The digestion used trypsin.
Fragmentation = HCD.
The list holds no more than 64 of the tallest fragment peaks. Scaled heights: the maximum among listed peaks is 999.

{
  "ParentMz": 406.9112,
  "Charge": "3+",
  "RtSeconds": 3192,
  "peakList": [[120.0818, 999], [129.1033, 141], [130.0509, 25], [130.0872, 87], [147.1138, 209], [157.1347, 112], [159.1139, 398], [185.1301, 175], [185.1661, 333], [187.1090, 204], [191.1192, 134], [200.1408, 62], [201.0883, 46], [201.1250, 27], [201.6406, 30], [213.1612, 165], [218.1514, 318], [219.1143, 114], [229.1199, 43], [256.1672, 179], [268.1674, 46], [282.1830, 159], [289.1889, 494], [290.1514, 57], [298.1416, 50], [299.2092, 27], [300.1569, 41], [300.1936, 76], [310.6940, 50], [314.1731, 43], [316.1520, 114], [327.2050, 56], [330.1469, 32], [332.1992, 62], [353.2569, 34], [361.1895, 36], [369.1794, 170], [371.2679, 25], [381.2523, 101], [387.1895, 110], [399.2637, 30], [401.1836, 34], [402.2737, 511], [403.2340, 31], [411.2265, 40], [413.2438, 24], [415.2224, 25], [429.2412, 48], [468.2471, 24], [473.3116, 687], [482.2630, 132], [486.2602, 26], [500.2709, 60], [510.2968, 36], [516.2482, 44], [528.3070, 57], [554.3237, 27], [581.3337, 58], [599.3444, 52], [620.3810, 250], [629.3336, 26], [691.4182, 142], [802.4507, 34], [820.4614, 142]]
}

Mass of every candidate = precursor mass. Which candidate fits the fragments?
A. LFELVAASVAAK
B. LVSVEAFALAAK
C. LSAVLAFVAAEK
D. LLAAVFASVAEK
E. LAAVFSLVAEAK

Choice B (LVSVEAFALAAK). Ion matches (b and y): 3 for A, 15 for B, 2 for C, 1 for D and 4 for E.

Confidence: 0.99
Assigned peaks:
  120.0818 F immonium
  129.1033 y_1-H2O
  130.0872 y_1-NH3
  147.1138 y_1
  157.1347 internal-AL-CO
  159.1139 internal-VS-CO
  185.1301 internal-AL
  185.1661 a_2
  187.1090 internal-VS
  191.1192 internal-AF-CO
  200.1408 y_2-H2O
  201.0883 internal-EA
  201.1250 y_2-NH3
  201.6406 y_4^2
  213.1612 b_2
  218.1514 y_2
  219.1143 internal-AF
  229.1199 internal-VE
  256.1672 internal-ALA
  282.1830 b_3-H2O
  289.1889 y_3
  290.1514 internal-AFA
  298.1416 internal-SVE-H2O
  300.1569 internal-VEA
  300.1936 b_3
  310.6940 y_6^2
  316.1520 internal-SVE
  327.2050 internal-ALAA
  332.1992 internal-FAL
  371.2679 a_4
  381.2523 b_4-H2O
  387.1895 internal-SVEA
  399.2637 b_4
  402.2737 y_4
  403.2340 internal-AFAL
  415.2224 internal-VSVE
  473.3116 y_5
  510.2968 b_5-H2O
  528.3070 b_5
  581.3337 b_6-H2O
  599.3444 b_6
  620.3810 y_6
  691.4182 y_7
  802.4507 y_8-H2O
  820.4614 y_8